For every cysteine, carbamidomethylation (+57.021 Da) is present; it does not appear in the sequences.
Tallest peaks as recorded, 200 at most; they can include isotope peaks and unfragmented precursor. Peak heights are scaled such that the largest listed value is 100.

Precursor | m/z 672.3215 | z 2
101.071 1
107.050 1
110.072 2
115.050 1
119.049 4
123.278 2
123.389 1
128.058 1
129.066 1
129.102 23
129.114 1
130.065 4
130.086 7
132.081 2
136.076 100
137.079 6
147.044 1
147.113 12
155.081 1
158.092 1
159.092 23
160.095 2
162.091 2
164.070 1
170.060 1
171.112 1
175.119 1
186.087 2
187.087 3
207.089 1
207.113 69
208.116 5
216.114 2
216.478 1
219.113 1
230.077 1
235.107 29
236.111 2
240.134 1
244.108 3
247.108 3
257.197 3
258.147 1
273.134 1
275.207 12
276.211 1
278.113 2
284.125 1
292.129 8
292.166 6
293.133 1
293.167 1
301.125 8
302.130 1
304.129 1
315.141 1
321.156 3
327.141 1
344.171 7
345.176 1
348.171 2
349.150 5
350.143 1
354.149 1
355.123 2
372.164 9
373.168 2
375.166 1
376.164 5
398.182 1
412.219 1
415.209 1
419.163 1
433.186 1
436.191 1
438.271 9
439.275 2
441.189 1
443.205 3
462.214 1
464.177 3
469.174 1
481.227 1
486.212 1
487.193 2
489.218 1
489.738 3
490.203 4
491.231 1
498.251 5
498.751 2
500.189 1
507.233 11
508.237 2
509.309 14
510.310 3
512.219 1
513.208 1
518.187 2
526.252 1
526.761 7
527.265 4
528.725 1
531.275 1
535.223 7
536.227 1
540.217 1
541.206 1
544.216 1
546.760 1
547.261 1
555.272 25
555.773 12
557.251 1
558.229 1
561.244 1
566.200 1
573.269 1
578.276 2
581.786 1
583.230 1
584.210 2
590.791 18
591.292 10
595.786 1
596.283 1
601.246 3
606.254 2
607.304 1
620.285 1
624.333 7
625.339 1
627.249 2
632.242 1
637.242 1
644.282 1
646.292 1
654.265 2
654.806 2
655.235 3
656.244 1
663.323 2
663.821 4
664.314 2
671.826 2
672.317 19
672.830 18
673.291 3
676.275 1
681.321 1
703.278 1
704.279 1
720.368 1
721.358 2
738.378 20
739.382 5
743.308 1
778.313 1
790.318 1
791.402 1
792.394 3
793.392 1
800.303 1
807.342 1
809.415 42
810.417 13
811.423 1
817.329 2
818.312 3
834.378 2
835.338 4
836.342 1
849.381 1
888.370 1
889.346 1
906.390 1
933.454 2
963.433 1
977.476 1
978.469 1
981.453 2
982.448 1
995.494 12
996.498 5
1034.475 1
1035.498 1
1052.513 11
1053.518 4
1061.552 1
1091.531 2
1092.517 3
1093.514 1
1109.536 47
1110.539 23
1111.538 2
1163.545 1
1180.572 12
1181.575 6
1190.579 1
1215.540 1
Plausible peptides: {"YAGGWANDAYKK": 0.99}
Mods: none | Chemical formula: C62H86N16O18 | Calculated monoisotopic mass: 1342.6306 Da | Mass error: -1.6 ppm | Share of listed intensity explained: 77% | From protein: Putative polysaccharide biosynthesis protein (PBR_2418, D8DUL9) | Residues: 356-367 | Species: Segatella baroniae
Fragment ions: 147.11 y1+; 275.21 y2+; 438.27 y3+; 509.31 y4+; 624.33 y5+; 738.38 y6+; 809.42 y7+; 995.49 y8+; 498.25 y8++; 1052.51 y9+; 526.76 y9++; 1109.54 y10+; 555.27 y10++; 1180.57 y11+; 590.79 y11++; 235.11 b2+; 292.13 b3+; 349.15 b4+; 835.34 b8+; 129.10 y1-H2O+; 130.09 y1-NH3+; 257.20 y2-H2O+; 607.30 y5-NH3+; 720.37 y6-H2O+; 721.36 y6-NH3+; 791.40 y7-H2O+; 792.39 y7-NH3+; 977.48 y8-H2O+; 978.47 y8-NH3+; 489.74 y8-NH3++; 1035.50 y9-NH3+; 1091.53 y10-H2O+; 1092.52 y10-NH3+; 546.76 y10-NH3++; 1163.55 y11-NH3+; 581.79 y11-H2O++; 703.28 b7-NH3+; 817.33 b8-H2O+; 818.31 b8-NH3+; 888.37 b9-H2O+; 889.35 b9-NH3+; 207.11 a2+; 321.16 a4+; 807.34 a8+; 663.32 prec-H2O++; 101.07 internal-AG-CO; 115.05 internal-GG; 129.07 internal-AG; 158.09 internal-AN-CO; 186.09 internal-AN; 216.11 internal-GW-CO; 230.08 internal-ND; 244.11 internal-GW; 292.17 internal-YK; 372.16 internal-WAN; 464.18 internal-NDAY; 487.19 internal-WAND; 136.08 imm Y; 159.09 imm W; 137.08 imm Y isotope; 160.10 imm W isotope; 208.12 a2+ isotope; 236.11 b2+ isotope; 276.21 y2+ isotope; 293.13 b3+ isotope; 293.17 internal-YK isotope; 373.17 internal-WAN isotope; 439.28 y3+ isotope; 498.75 y8++ isotope; 510.31 y4+ isotope; 527.27 y9++ isotope; 547.26 y10-NH3++ isotope; 555.77 y10++ isotope; 591.29 y11++ isotope; 625.34 y5+ isotope; 663.82 prec-H2O++ isotope; 739.38 y6+ isotope; 793.39 y7-NH3+ isotope; 810.42 y7+ isotope; 811.42 y7+ 2nd isotope; 836.34 b8+ isotope; 996.50 y8+ isotope; 1053.52 y9+ isotope; 1093.51 y10-NH3+ isotope; 1110.54 y10+ isotope; 1111.54 y10+ 2nd isotope; 1181.58 y11+ isotope

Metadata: The sample under study is from Segatella baroniae B14. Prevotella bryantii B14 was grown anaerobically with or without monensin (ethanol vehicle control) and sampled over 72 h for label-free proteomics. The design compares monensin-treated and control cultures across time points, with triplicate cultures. Sample conditions: strain: B14; material: cells; medium: M2-B. Proteins were proteolysed with trypsin. MS2 spectra: HCD, acquired on Q Exactive HF.